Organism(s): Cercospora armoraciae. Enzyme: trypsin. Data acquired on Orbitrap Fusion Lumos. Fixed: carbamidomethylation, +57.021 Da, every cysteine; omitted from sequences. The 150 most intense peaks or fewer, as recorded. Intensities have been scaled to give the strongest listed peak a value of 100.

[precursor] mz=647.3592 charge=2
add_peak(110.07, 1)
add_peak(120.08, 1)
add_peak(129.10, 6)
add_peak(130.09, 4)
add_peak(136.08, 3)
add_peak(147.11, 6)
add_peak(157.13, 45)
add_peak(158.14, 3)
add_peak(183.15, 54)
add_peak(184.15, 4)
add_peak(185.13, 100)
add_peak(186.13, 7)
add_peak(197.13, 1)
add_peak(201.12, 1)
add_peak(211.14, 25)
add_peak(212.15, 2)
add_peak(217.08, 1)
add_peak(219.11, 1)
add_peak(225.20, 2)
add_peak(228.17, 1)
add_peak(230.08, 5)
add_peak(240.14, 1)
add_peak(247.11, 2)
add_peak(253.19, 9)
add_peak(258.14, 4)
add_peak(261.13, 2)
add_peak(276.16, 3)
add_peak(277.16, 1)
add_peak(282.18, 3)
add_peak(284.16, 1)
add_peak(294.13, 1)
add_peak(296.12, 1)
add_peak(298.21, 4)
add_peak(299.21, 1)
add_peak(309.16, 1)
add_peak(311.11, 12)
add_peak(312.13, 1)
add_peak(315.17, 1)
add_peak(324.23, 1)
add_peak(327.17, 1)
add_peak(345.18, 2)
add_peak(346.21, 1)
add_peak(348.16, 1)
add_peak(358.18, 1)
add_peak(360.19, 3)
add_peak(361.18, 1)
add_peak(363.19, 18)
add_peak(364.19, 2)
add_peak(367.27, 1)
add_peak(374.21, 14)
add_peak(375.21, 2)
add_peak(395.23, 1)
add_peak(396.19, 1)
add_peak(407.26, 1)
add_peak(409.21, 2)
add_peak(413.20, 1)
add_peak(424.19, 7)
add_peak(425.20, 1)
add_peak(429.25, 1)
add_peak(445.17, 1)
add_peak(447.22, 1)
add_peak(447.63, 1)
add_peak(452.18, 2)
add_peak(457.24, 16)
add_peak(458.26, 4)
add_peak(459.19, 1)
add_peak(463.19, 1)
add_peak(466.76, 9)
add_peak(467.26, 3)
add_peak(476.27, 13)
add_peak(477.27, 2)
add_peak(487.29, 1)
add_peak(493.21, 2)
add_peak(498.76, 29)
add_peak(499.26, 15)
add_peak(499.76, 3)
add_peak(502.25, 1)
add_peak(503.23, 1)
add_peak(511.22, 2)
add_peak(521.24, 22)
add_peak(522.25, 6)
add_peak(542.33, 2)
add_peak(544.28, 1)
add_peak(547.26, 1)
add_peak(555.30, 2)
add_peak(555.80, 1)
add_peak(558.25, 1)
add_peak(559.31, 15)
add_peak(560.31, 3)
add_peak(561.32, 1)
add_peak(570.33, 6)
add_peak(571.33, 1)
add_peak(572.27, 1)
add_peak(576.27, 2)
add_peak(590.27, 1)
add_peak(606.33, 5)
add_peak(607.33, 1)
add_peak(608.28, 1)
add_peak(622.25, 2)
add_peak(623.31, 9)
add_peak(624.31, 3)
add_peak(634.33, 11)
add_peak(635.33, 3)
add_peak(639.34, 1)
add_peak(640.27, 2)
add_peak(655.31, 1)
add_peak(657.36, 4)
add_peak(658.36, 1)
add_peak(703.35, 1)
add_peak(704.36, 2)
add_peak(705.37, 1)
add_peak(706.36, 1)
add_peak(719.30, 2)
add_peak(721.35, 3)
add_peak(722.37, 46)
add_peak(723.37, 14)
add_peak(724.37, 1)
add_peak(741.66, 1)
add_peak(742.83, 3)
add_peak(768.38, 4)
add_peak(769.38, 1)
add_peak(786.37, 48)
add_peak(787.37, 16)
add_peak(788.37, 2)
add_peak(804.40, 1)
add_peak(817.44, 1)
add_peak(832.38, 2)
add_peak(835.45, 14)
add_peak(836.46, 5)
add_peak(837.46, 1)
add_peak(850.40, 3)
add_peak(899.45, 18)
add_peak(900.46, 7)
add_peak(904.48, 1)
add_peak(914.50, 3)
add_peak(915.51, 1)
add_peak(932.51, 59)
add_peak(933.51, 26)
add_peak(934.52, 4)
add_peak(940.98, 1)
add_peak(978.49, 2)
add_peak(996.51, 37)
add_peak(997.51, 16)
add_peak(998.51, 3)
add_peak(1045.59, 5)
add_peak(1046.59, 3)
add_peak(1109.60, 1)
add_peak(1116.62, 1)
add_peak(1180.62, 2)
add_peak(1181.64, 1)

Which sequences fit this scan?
{"IALPIYM[Oxidation]ISEK": "confident"}

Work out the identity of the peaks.
y(1) = 147.11, y(2) = 276.16, y(3) = 363.19, y(4) = 476.27, y(5) = 623.31, y(6) = 786.37, y(7) = 899.45, y(8) = 996.51, y(8)^2 = 498.76, y(9)^2 = 555.30, y(10) = 1180.62, b(2) = 185.13, b(3) = 298.21, y(1)-H2O = 129.10, y(1)-NH3 = 130.09, y(2)-H2O = 258.14, y(3)-H2O = 345.18, y(4)-H2O = 458.26, y(5)-CH4SO = 559.31, y(6)-CH4SO = 722.37, y(7)-CH4SO = 835.45, y(8)-CH4SO = 932.51, y(8)-H2O = 978.49, y(8)-CH4SO^2 = 466.76, y(9)-CH4SO = 1045.59, y(10)-CH4SO = 1116.62, a(2) = 157.13, LP-CO internal = 183.15, IS internal = 201.12, LP internal = 211.14, SE internal = 217.08, M[Oxidation]I internal = 261.13, IY internal = 277.16, ALP internal = 282.18, YM[Oxidation] internal = 311.11, LPI internal = 324.23, M[Oxidation]IS internal = 348.16, PIY internal = 374.21, IYM[Oxidation] internal = 424.19, LPIY internal = 487.29, YM[Oxidation]IS internal = 511.22, PIYM[Oxidation] internal = 521.24, PIYM[Oxidation]I internal = 634.33, immonium Y = 136.08, a(2)+i = 158.14, LP-CO internal+i = 184.15, b(2)+i = 186.13, LP internal+i = 212.15, b(3)+i = 299.21, y(3)+i = 364.19, PIY internal+i = 375.21, IYM[Oxidation] internal+i = 425.20, y(8)-CH4SO^2+i = 467.26, y(4)+i = 477.27, y(8)^2+i = 499.26, y(8)^2+2i = 499.76, PIYM[Oxidation] internal+i = 522.25, y(9)^2+i = 555.80, y(5)-CH4SO+i = 560.31, y(5)-CH4SO+2i = 561.32, y(5)+i = 624.31, PIYM[Oxidation]I internal+i = 635.33, y(6)-CH4SO+i = 723.37, y(6)+i = 787.37, y(6)+2i = 788.37, y(7)-CH4SO+i = 836.46, y(7)-CH4SO+2i = 837.46, y(7)+i = 900.46, y(8)-CH4SO+i = 933.51, y(8)-CH4SO+2i = 934.52, y(8)+i = 997.51, y(8)+2i = 998.51, y(9)-CH4SO+i = 1046.59